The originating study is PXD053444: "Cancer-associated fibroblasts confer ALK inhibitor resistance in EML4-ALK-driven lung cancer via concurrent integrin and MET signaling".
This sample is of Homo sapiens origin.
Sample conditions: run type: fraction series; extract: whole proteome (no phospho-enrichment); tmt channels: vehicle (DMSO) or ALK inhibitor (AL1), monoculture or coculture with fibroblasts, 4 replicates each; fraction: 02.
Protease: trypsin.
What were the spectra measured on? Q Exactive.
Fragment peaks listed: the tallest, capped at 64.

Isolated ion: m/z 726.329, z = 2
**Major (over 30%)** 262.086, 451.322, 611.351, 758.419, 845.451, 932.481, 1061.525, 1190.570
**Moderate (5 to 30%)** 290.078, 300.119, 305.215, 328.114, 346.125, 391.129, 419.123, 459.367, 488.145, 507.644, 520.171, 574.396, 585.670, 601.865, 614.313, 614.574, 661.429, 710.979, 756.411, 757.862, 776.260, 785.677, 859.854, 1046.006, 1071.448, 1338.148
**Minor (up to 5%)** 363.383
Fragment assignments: [(262.086, "b2"), (290.078, "int(C(cam)E)"), (305.215, "whole tag"), (328.114, "int(EES-H2O)"), (346.125, "int(EES)"), (391.129, "b3"), (419.123, "int(C(cam)EE)"), (451.322, "y1"), (520.171, "b4"), (611.351, "y2"), (758.419, "y3"), (845.451, "y4"), (932.481, "y5"), (1061.525, "y6"), (1190.570, "y7")]
Best match: TC(cam)EESSFC(cam)K(tmtpro) (99%)
Molecular formula: C53[13C]7H95N13[15N]2O22S2; Explained intensity: 76%; Backbone bonds with an ion: 7 of 8; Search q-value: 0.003; Protein match: Neutral alpha-glucosidase AB (GANAB, Q14697); Taxon: Homo sapiens; Measured neutral mass: 1450.643 Da